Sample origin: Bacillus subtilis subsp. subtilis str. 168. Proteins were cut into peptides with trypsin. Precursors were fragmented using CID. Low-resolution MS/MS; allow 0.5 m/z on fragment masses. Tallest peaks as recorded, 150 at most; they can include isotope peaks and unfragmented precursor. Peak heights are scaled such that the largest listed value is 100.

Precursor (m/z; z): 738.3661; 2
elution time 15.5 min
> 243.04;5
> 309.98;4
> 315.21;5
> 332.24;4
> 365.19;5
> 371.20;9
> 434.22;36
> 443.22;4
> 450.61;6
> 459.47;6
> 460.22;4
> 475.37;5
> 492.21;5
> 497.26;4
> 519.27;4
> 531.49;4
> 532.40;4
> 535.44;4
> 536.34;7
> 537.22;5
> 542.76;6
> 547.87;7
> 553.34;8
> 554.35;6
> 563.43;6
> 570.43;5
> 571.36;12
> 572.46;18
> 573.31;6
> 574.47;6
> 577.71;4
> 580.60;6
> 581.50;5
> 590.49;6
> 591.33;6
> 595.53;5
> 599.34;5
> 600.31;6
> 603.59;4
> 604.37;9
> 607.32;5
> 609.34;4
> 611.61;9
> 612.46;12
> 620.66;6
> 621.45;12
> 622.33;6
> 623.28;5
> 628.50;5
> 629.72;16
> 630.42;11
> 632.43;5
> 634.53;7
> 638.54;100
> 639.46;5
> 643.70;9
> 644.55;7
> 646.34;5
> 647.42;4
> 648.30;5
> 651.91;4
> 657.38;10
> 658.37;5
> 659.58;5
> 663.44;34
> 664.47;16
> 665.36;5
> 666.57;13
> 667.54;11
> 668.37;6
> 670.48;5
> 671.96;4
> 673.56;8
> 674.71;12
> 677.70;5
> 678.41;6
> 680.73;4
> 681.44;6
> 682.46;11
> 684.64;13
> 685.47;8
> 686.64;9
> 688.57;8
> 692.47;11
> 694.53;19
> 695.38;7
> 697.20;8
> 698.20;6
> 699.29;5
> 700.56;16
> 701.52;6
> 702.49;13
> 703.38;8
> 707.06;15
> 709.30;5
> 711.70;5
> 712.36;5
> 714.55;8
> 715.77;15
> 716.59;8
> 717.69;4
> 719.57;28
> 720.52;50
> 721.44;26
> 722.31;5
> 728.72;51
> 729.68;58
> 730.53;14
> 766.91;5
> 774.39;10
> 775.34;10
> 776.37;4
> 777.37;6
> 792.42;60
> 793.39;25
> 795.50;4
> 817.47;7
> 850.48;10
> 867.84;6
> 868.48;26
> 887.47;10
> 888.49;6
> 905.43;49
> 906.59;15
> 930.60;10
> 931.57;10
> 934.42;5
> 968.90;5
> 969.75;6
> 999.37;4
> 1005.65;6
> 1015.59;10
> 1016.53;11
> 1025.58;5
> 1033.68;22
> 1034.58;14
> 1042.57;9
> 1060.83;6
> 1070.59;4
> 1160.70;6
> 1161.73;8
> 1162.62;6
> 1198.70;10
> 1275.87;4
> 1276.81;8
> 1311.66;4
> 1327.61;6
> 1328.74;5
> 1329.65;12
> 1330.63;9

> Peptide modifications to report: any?
No modifications to list.

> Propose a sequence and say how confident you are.
SINQQIENDRMK (prob. 99%)

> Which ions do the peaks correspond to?
434.22 [y3], 663.44 [y5], 792.42 [y6], 905.43 [y7], 1033.68 [y8], 1161.73 [y9], 638.54 [y10++], 315.21 [b3], 443.22 [b4], 571.36 [b5], 684.64 [b6], 1042.57 [b9], 1198.70 [b10], 1329.65 [b11], 646.34 [y5-NH3], 774.39 [y6-H2O], 775.34 [y6-NH3], 887.47 [y7-H2O], 1015.59 [y8-H2O], 1016.53 [y8-NH3], 553.34 [b5-H2O], 666.57 [b6-H2O], 795.50 [b7-H2O], 1025.58 [b9-NH3], 1311.66 [b11-H2O], 729.68 [precursor-H2O++], 664.47 [y5 isotope], 776.37 [y6-NH3 isotope], 793.39 [y6 isotope], 906.59 [y7 isotope], 1034.58 [y8 isotope], 1162.62 [y9 isotope], 1330.63 [b11 isotope]

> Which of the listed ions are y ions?
y3, y5, y6, y7, y8, y9 and y10.